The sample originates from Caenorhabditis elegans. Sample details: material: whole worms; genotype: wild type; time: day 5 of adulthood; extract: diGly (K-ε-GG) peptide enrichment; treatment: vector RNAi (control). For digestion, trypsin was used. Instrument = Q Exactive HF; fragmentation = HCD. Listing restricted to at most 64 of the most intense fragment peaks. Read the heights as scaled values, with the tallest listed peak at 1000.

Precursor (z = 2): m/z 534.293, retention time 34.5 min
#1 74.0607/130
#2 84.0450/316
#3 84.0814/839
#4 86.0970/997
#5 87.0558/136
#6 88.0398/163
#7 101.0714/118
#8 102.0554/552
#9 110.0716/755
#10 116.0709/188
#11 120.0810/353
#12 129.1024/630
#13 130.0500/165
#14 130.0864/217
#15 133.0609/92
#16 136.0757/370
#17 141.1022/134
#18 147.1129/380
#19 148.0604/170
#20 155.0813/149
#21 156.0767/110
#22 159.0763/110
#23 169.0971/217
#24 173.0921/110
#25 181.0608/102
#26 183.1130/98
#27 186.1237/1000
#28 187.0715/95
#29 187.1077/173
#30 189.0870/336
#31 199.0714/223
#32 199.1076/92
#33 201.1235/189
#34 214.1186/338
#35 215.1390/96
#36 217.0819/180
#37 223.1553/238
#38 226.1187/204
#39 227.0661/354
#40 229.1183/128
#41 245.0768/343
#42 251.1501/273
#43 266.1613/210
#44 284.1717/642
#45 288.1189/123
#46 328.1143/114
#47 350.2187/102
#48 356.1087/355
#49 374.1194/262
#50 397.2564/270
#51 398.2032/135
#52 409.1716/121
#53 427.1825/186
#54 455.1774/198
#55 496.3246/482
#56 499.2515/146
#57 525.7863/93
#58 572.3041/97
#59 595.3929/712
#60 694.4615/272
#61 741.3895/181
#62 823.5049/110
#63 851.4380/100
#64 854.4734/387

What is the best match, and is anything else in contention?
- EDEVVVIHK [99%]

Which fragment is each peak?
147.1129 is y1 +K | 284.1717 is y2 +H | 397.2564 is y3 +I | 496.3246 is y4 +V | 595.3929 is y5 +V | 694.4615 is y6 +V | 823.5049 is y7 +E | 245.0768 is b2 +ED | 374.1194 is b3 +E | 129.1024 is y1-H2O | 130.0864 is y1-NH3 | 266.1613 is y2-H2O | 227.0661 is b2-H2O | 356.1087 is b3-H2O | 455.1774 is b4-H2O | 102.0554 is a1 | 217.0819 is a2 | 201.1235 is internal-EV-CO | 223.1553 is internal-IH-CO | 229.1183 is internal-EV | 251.1501 is internal-IH | 350.2187 is internal-VIH | 84.0450 is Imm-E-H2O | 84.0814 is Imm-K-NH3 | 86.0970 is Imm-L/I | 88.0398 is Imm-D | 110.0716 is Imm-H